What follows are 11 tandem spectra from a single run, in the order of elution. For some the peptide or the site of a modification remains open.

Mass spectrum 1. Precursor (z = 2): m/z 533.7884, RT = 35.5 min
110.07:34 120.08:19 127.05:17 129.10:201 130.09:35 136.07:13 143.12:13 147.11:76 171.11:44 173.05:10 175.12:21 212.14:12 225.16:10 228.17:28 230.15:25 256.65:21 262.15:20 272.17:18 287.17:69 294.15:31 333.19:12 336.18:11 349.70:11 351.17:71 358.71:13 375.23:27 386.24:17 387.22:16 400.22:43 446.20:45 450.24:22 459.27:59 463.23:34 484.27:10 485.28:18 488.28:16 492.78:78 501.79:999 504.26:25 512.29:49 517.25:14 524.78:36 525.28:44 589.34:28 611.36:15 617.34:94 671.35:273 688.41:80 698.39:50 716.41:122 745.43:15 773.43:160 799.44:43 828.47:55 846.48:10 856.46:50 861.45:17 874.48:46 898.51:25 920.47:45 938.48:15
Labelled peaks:
- 147.11: y1 +K
- 294.15: y2 +M[+15.9949]
- 351.17: y3 +G
- 450.24: y4 +V
- 504.26: b4
- 617.34: b5 +L
- 716.41: b6 +V
- 358.71: b6^2
- 773.43: b7 +G
- 387.22: b7^2
- 920.47: b8 +M[+15.9949]
- 129.10: y1-H2O
- 130.09: y1-NH3
- 230.15: y2-CH4SO
- 287.17: y3-CH4SO
- 386.24: y4-CH4SO
- 698.39: b6-H2O
- 349.70: b6-H2O^2
- 856.46: b8-CH4SO
- 589.34: a5
- 688.41: a6
- 745.43: a7
- 501.79: precursor-CH4SO^2
- 524.78: precursor-H2O^2
- 120.08: immonium F
- 525.28: precursor-H2O^2+i
Top hit: [+42.0106]-RGFTLVGM[+15.9949]K
Estimated confidence: about even

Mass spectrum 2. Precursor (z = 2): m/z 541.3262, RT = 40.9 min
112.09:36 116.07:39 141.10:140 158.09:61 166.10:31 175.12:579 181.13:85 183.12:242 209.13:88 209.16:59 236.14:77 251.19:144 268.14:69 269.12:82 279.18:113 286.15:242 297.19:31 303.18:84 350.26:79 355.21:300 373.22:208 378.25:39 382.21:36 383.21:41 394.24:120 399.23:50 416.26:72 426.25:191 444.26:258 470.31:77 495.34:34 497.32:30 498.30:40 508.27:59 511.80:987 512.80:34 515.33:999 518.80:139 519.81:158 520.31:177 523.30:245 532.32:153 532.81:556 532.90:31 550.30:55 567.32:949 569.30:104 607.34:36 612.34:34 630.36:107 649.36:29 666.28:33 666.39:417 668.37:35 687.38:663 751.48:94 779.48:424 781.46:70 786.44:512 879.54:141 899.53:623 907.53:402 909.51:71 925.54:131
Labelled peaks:
- 175.12: y1 +R
- 303.18: y2 +Q
- 416.26: y3 +I
- 515.33: y4 +V
- 630.36: y5 +D
- 687.38: y6 +G
- 786.44: y7 +V
- 899.53: y8 +L
- 183.12: b1 +[+26.0157]-R
- 567.32: b5
- 666.39: b6 +V
- 779.48: b7 +I
- 907.53: b8 +Q
- 158.09: y1-NH3
- 286.15: y2-NH3
- 399.23: y3-NH3
- 497.32: y4-H2O
- 498.30: y4-NH3
- 279.18: b2-NH3
- 378.25: b3-NH3
- 550.30: b5-NH3
- 649.36: b6-NH3
- 751.48: a7
- 879.54: a8
- 532.32: precursor-H2O^2
- 532.81: precursor-NH3^2
- 112.09: immonium R-NH3
Top hit: [+26.0157]-RLVGDVIQR
Estimated confidence: highly likely
Monoisotopic mass: 1080.6404 Da
Mass error: -2.3 ppm
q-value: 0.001

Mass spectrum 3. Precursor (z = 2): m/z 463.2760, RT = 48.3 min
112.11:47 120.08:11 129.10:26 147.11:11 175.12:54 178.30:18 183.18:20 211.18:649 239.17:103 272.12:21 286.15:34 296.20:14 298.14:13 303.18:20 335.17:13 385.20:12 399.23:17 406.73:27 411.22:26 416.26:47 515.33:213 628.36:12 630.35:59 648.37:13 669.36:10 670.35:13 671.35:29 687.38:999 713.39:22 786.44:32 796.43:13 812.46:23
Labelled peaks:
- 175.12: y1 +R
- 303.18: y2 +Q
- 416.26: y3 +I
- 515.33: y4 +V
- 630.35: y5 +D
- 687.38: y6 +G
- 786.44: y7 +V
- 239.17: b2 +[+26.0157]-LV
- 296.20: b3 +G
- 411.22: b4 +D
- 286.15: y2-NH3
- 399.23: y3-NH3
- 669.36: y6-H2O
- 670.35: y6-NH3
- 112.11: a1
- 211.18: a2
- 272.12: int(VGD)
- 385.20: int(GDVI)
Top hit: [+26.0157]-LVGDVIQR
Estimated confidence: more likely than not

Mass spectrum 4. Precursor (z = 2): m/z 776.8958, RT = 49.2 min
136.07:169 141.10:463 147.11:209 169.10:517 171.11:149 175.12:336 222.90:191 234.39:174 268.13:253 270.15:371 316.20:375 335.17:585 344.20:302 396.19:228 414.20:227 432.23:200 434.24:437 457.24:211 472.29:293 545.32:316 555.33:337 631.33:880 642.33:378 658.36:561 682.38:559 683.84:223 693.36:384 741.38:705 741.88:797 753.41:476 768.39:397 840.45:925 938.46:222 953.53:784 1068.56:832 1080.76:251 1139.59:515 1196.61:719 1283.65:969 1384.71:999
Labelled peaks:
- 175.12: y1 +R
- 432.23: y3 +WA
- 545.32: y4 +L
- 682.38: y5 +H
- 753.41: y6 +A
- 840.45: y7 +S
- 953.53: y8 +L
- 1068.56: y9 +D
- 1139.59: y10 +A
- 1196.61: y11 +G
- 1283.65: y12 +S
- 642.33: y12^2
- 1384.71: y13 +T
- 741.38: y14^2 +P
- 169.10: b2 +AP
- 270.15: b3 +T
- 414.20: b5 +SG
- 683.84: y13-H2O^2
- 396.19: b5-H2O
- 141.10: a2
- 768.39: precursor-NH3^2
- 741.88: y14^2+i
Top hit: APTSGADLSAHLWAR
Estimated confidence: almost certain
Monoisotopic mass: 1551.7794 Da
Mass error: -1.5 ppm
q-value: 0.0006

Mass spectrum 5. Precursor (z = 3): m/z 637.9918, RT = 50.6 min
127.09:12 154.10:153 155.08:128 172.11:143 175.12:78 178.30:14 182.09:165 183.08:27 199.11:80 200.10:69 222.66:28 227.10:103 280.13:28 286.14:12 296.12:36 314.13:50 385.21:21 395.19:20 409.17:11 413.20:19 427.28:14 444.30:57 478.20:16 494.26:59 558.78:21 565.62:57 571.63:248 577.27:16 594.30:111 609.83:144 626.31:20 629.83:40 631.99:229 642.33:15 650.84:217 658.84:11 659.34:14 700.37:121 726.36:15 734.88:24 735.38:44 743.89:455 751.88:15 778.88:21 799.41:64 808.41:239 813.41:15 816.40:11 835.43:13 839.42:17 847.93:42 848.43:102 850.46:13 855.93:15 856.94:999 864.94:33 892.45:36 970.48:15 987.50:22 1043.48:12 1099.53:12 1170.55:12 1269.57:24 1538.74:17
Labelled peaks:
- 175.12: y1 +R
- 444.30: y3 +LR
- 222.66: y3^2
- 850.46: y6 +YQD
- 987.50: y7 +H
- 494.26: y7^2
- 558.78: y8^2 +E
- 594.30: y9^2 +A
- 650.84: y10^2 +L
- 700.37: y11^2 +V
- 743.89: y12^2 +S
- 808.41: y13^2 +E
- 856.94: y14^2 +P
- 571.63: y14^3
- 892.45: y15^2 +A
- 200.10: b2 +QA
- 427.28: y3-NH3
- 970.48: y7-NH3
- 1099.53: y8-NH3
- 1170.55: y9-NH3
- 642.33: y10-NH3^2
- 734.88: y12-H2O^2
- 735.38: y12-NH3^2
- 799.41: y13-H2O^2
- 847.93: y14-H2O^2
- 848.43: y14-NH3^2
- 182.09: b2-H2O
- 183.08: b2-NH3
- 280.13: b3-NH3
- 409.17: b4-NH3
- 172.11: a2
- 631.99: precursor-H2O^3
- 199.11: int(PE-CO)
- 227.10: int(PE)
- 296.12: int(PES-H2O)
- 314.13: int(PES)
- 413.20: int(PESV)
Top hit: QAPESVLAEHYQDLRR
Estimated confidence: almost certain
Monoisotopic mass: 1910.9599 Da
Mass error: -3.3 ppm
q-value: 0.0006

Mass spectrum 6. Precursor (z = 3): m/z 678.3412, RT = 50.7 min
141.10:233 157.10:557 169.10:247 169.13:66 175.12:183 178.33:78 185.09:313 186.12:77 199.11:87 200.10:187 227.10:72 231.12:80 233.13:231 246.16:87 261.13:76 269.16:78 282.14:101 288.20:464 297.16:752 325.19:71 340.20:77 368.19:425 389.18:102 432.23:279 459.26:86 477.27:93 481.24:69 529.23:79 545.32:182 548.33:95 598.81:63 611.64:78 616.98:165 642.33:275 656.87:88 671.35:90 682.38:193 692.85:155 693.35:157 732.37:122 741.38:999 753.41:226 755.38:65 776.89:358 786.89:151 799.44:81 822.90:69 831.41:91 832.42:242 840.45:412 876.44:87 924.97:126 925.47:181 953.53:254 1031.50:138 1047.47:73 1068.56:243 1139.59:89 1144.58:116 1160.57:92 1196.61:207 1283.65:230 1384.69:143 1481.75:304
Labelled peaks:
- 175.12: y1 +R
- 246.16: y2 +A
- 432.23: y3 +W
- 545.32: y4 +L
- 682.38: y5 +H
- 753.41: y6 +A
- 840.45: y7 +S
- 953.53: y8 +L
- 477.27: y8^2
- 1068.56: y9 +D
- 1139.59: y10 +A
- 1196.61: y11 +G
- 598.81: y11^2
- 1283.65: y12 +S
- 642.33: y12^2
- 1384.69: y13 +T
- 692.85: y13^2
- 1481.75: y14 +P
- 741.38: y14^2
- 776.89: y15^2 +A
- 876.44: y17^2 +AQ
- 924.97: y18^2 +P
- 616.98: y18^3
- 185.09: b2 +[+26.0157]-SA
- 282.14: b3 +P
- 481.24: b5 +AQ
- 832.42: y16-NH3^2
- 157.10: a2
- 141.10: int(AP-CO)
- 169.10: int(AP)
- 199.11: int(PT)
- 200.10: int(AQ)
- 297.16: int(PAQ)
- 368.19: int(APAQ)
- 529.23: int(PTSGAD)
- 693.35: y13^2+i
- 925.47: y18^2+i
Top hit: [+26.0157]-SAPAQAPTSGADLSAHLWAR
Estimated confidence: more likely than not

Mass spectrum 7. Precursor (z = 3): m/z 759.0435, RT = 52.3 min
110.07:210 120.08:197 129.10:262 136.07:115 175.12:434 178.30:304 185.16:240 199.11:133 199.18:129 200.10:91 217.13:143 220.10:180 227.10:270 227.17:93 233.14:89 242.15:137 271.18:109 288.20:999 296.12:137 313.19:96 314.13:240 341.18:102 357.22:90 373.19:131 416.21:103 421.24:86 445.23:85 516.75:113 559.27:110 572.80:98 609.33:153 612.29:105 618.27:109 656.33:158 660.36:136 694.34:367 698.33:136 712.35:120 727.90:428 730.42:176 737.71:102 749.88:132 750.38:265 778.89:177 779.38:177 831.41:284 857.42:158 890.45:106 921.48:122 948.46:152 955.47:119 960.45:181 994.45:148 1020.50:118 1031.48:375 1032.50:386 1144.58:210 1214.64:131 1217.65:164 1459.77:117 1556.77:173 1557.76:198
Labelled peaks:
- 175.12: y1 +R
- 288.20: y2 +L
- 694.34: y5 +YQD
- 831.41: y6 +H
- 416.21: y6^2
- 960.45: y7 +E
- 1031.48: y8 +A
- 1144.58: y9 +L
- 572.80: y9^2
- 1556.77: y13
- 778.89: y13^2
- 1032.50: b9
- 516.75: b9^2
- 994.45: b17^2
- 271.18: y2-NH3
- 737.71: precursor-CH4SO^3
- 296.12: int(PES-H2O)
- 313.19: int(LQA)
- 314.13: int(PES)
- 373.19: int(MLQ)
- 110.07: immonium H
- 136.07: immonium Y
- 1557.76: y13+i
Top hit: M[+15.9949]KMLQAPESVLAEHYQDLR
Estimated confidence: more likely than not
Could also be: MKM[+15.9949]LQAPESVLAEHYQDLR (less likely)
Localization is not certain.

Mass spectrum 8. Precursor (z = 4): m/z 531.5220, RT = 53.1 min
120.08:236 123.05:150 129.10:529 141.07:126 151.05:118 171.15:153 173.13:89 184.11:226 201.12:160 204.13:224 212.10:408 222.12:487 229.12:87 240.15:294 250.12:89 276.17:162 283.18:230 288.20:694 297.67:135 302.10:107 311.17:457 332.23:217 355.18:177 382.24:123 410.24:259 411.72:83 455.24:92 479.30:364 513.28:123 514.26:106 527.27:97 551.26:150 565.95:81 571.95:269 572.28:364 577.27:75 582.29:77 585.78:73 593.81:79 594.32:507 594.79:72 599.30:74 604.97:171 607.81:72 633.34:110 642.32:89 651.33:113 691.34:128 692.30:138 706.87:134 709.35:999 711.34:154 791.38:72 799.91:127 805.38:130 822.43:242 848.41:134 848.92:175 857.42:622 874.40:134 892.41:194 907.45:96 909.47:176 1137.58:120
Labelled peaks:
- 204.13: y2 +GK
- 332.23: y3 +K
- 479.30: y4 +F
- 240.15: y4^2
- 594.32: y5 +D
- 297.67: y5^2
- 709.35: y6 +D
- 355.18: y6^2
- 822.43: y7 +L
- 411.72: y7^2
- 909.47: y8 +S
- 455.24: y8^2
- 1137.58: y10 +DL
- 633.34: y11^2 +K
- 706.87: y12^2 +F
- 799.91: y14^2 +GE
- 848.41: y15^2 +N[-17.0265]
- 565.95: y15^3
- 582.29: b7
- 551.26: b11^2
- 607.81: b12^2 +L
- 129.10: y1-H2O
- 691.34: y6-H2O
- 141.07: b2-H2O
- 212.10: b3-H2O
- 311.17: b4-H2O
- 410.24: b5-H2O
- 642.32: b13-H2O^2
- 527.27: precursor-NH3^4
- 173.13: int(LS-CO)
- 201.12: int(LS)
- 229.12: int(DL)
- 276.17: int(FK)
- 120.08: immonium F
- 848.92: y15^2+i
Top hit: GTAVVN[-17.0265]GEFKDLSLDDFKGK
Estimated confidence: more likely than not

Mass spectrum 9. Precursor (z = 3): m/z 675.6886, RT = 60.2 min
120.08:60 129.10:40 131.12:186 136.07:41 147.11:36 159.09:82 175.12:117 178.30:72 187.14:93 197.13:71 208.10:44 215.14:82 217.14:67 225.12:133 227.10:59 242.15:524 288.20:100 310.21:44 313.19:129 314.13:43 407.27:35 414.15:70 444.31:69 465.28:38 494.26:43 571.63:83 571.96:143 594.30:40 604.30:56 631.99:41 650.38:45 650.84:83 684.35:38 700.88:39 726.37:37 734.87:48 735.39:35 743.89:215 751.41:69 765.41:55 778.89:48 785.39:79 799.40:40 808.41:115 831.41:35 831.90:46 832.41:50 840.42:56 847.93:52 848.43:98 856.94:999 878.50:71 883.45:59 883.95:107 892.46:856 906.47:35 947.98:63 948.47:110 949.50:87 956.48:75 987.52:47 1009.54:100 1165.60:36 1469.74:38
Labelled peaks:
- 175.12: y1 +R
- 444.31: y3 +LR
- 987.52: y7
- 494.26: y7^2
- 594.30: y9^2 +AE
- 650.84: y10^2 +L
- 743.89: y12^2 +SV
- 808.41: y13^2 +E
- 856.94: y14^2 +P
- 571.63: y14^3
- 892.46: y15^2 +A
- 956.48: y16^2 +Q
- 242.15: b2 +LQ
- 313.19: b3 +A
- 847.93: b15^2
- 1469.74: y12-NH3
- 799.40: y13-H2O^2
- 848.43: y14-NH3^2
- 883.45: y15-H2O^2
- 883.95: y15-NH3^2
- 947.98: y16-NH3^2
- 225.12: b2-NH3
- 227.10: int(PE)
- 314.13: int(PES)
- 136.07: immonium Y
- 571.96: y14^3+i
- 948.47: y16-NH3^2+i
Top hit: LQAPESVLAEHYQDLRR
Estimated confidence: almost certain
Monoisotopic mass: 2024.0439 Da
Mass error: +0.0 ppm
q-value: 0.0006

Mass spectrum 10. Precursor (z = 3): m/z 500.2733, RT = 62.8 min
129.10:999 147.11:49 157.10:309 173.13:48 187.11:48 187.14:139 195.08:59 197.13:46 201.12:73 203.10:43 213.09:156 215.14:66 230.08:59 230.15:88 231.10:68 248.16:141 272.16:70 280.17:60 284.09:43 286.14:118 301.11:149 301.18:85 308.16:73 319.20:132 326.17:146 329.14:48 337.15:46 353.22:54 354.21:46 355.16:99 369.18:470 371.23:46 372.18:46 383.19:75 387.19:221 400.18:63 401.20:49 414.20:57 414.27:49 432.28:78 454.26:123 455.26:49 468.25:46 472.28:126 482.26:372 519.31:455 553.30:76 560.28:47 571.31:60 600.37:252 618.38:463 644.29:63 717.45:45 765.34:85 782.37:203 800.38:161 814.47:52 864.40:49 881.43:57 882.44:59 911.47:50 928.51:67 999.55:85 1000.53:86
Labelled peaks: no ion series assigned
Top hit: no peptide assigned

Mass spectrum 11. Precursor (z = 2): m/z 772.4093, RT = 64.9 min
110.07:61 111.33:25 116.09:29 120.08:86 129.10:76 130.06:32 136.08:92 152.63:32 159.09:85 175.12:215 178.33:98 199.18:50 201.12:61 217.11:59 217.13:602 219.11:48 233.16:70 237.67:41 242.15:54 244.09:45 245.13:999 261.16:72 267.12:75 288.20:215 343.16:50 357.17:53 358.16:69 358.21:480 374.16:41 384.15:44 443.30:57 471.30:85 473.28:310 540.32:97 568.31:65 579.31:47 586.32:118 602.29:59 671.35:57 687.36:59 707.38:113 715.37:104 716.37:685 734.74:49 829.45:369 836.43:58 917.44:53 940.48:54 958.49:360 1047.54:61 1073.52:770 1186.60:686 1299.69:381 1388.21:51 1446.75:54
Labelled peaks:
- 175.12: y1 +R
- 473.28: y4 +VQA
- 716.37: y7 +GAD
- 829.45: y8 +I
- 958.49: y9 +E
- 1073.52: y10 +D
- 1186.60: y11 +L
- 1299.69: y12 +I
- 1446.75: y13 +F
- 245.13: b2 +PF
- 358.21: b3 +I
- 471.30: b4 +L
- 586.32: b5 +D
- 715.37: b6 +E
- 940.48: y9-H2O
- 568.31: b5-H2O
- 217.13: a2
- 233.16: int(FI-CO)
- 242.15: int(IGA)
- 244.09: int(GAD)
- 261.16: int(FI)
- 357.17: int(IGAD)
- 120.08: immonium F
Top hit: PFILDEIGADVQAR
Estimated confidence: almost certain
Monoisotopic mass: 1542.8042 Da
Mass error: -0.1 ppm
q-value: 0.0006

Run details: Organism of origin: Homo sapiens. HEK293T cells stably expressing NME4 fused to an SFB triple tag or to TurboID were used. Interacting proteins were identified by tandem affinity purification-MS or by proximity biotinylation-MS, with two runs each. The peptides result from digestion with trypsin. Instrument = Q Exactive HF; fragmentation = HCD.